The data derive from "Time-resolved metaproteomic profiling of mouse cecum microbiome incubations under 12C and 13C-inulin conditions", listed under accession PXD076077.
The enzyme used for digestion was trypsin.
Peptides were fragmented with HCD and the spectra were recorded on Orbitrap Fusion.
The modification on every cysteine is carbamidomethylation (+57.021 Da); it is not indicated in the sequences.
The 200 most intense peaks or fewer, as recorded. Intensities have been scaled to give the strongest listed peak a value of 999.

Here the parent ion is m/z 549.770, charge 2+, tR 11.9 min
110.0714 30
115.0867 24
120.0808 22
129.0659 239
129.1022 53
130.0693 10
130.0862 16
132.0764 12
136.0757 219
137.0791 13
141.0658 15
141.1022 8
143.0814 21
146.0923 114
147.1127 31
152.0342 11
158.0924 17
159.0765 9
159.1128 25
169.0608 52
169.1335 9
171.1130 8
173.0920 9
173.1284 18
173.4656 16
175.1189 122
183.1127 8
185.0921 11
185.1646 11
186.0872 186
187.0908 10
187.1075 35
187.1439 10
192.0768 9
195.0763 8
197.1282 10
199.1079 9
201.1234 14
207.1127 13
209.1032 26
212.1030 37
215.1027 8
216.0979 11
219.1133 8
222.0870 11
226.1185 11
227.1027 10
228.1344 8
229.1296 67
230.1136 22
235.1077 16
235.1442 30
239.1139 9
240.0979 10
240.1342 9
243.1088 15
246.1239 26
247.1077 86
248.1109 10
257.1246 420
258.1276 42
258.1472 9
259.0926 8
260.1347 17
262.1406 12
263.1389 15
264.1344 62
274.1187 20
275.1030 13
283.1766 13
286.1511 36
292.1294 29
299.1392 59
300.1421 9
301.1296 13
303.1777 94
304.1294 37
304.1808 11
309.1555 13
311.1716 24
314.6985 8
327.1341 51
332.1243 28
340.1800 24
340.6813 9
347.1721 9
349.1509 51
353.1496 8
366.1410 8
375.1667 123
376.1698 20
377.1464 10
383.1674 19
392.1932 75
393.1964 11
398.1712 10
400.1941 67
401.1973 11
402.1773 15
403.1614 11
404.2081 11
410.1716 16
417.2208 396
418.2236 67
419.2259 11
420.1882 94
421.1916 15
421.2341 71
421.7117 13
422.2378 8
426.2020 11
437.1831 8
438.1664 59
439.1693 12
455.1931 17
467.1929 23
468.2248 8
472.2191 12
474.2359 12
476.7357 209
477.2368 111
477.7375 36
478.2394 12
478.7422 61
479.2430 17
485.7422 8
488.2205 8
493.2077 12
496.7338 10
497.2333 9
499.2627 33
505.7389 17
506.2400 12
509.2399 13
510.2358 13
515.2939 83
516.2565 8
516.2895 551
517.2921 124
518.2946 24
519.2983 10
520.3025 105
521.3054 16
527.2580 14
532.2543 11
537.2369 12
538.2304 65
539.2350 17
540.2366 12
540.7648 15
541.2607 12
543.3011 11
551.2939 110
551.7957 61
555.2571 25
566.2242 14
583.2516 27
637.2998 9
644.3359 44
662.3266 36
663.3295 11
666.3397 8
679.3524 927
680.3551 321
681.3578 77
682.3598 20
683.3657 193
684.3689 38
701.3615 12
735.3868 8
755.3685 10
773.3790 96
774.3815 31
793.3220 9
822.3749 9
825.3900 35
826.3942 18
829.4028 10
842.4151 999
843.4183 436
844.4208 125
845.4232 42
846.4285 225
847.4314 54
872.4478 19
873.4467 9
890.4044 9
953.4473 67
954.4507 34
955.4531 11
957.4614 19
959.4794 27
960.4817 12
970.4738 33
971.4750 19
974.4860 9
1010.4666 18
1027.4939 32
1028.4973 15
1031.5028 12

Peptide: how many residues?
The peptide has 9 residues.

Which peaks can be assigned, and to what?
[(129.0659, "b2"), (130.0693, "b2 isotope"), (136.0757, "immonium Y"), (137.0791, "immonium Y isotope"), (158.0924, "y1-NH3"), (175.1189, "y1"), (186.0872, "internal-GQ"), (187.0908, "internal-GQ isotope"), (229.1296, "a3"), (235.1442, "internal-YV-CO"), (239.1139, "b3-H2O"), (240.0979, "b3-NH3"), (243.1088, "internal-NQ"), (257.1246, "b3"), (258.1276, "b3 isotope"), (263.1389, "internal-YV"), (264.1344, "internal-QY-CO"), (286.1511, "y2-NH3"), (292.1294, "internal-QY"), (299.1392, "internal-YY-CO"), (300.1421, "internal-YY-CO isotope"), (303.1777, "y2"), (304.1808, "y2 isotope"), (327.1341, "internal-YY"), (340.1800, "y5++"), (340.6813, "y5++ isotope"), (349.1509, "internal-GQY"), (392.1932, "a4"), (393.1964, "a4 isotope"), (400.1941, "y3-NH3"), (401.1973, "y3-NH3 isotope"), (402.1773, "b4-H2O"), (403.1614, "b4-NH3"), (417.2208, "y3"), (418.2236, "y3 isotope"), (419.2259, "y3 2nd isotope"), (420.1882, "b4"), (421.1916, "b4 isotope"), (421.7117, "y6++"), (426.2020, "internal-YYV"), (455.1931, "internal-QYY"), (485.7422, "y7++"), (499.2627, "y4-NH3"), (505.7389, "y8-NH3++"), (506.2400, "y8-NH3++ isotope"), (516.2895, "y4"), (517.2921, "y4 isotope"), (518.2946, "y4 2nd isotope"), (519.2983, "y4 3rd isotope"), (540.7648, "prec-H2O++"), (555.2571, "a5"), (566.2242, "b5-NH3"), (583.2516, "b5"), (662.3266, "y5-NH3"), (663.3295, "y5-NH3 isotope"), (679.3524, "y5"), (680.3551, "y5 isotope"), (681.3578, "y5 2nd isotope"), (682.3598, "y5 3rd isotope"), (825.3900, "y6-NH3"), (826.3942, "y6-NH3 isotope"), (842.4151, "y6"), (843.4183, "y6 isotope"), (844.4208, "y6 2nd isotope"), (845.4232, "y6 3rd isotope"), (953.4473, "y7-NH3"), (954.4507, "y7-NH3 isotope"), (955.4531, "y7-NH3 2nd isotope"), (970.4738, "y7"), (971.4750, "y7 isotope"), (1010.4666, "y8-NH3"), (1027.4939, "y8"), (1028.4973, "y8 isotope")]

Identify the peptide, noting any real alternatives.
- AGQYYVNQR | 99%

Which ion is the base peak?
The ion observed at m/z 842.4151 is y6. It represents the last 6 residues (YYVNQR), charge 1+.

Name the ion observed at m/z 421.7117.
The peak at m/z 421.7117 is assigned to y6++, which represents the last 6 residues (YYVNQR), charge 2+.